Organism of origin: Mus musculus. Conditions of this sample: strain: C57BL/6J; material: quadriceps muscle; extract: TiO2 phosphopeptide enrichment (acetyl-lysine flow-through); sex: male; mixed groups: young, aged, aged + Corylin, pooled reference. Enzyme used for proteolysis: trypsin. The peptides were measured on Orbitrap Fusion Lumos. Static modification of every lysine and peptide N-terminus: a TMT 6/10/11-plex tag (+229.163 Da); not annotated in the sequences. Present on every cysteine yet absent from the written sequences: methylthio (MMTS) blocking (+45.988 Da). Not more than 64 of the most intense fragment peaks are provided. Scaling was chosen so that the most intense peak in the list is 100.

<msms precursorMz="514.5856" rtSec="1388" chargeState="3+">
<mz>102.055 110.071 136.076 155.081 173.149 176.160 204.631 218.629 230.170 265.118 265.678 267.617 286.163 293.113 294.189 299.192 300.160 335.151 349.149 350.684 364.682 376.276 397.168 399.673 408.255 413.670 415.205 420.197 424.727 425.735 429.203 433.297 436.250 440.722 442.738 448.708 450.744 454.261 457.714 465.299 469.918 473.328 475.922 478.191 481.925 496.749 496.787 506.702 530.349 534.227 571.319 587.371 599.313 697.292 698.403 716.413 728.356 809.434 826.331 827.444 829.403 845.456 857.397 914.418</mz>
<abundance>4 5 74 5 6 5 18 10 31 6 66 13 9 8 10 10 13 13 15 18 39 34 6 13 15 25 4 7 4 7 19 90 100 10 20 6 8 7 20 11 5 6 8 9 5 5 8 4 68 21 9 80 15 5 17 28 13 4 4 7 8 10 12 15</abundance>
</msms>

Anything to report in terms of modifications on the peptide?
Yes, phosphorylation on S1.

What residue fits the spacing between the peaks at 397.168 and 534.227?
The separation is 137.059, consistent with histidine (H) at residue mass 137.059.

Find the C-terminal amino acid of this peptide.
Lysine, K.

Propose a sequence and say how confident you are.
S[+79.9663]HYEEGPGK, probability 99%

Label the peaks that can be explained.
376.276 (y1), 433.297 (y2), 530.349 (y3), 265.678 (y3 2+), 587.371 (y4), 294.189 (y4 2+), 716.413 (y5), 845.456 (y6), 397.168 (b1), 534.227 (b2), 267.617 (b2 2+), 697.292 (b3), 349.149 (b3 2+), 826.331 (b4), 413.670 (b4 2+), 478.191 (b5 2+), 506.702 (b6 2+), 698.403 (y5-H2O), 827.444 (y6-H2O), 436.250 (b2-H3PO4), 218.629 (b2-H3PO4 2+), 599.313 (b3-H3PO4), 300.160 (b3-H3PO4 2+), 728.356 (b4-H3PO4), 364.682 (b4-H3PO4 2+), 857.397 (b5-H3PO4), 429.203 (b5-H3PO4 2+), 914.418 (b6-H3PO4), 457.714 (b6-H3PO4 2+), 481.925 (parent-H3PO4 3+), 155.081 (int(GP)), 265.118 (int(YE-CO)), 293.113 (int(YE)), 102.055 (Imm-E), 110.071 (Imm-H), 136.076 (Imm-Y), 230.170 (cleaved tag)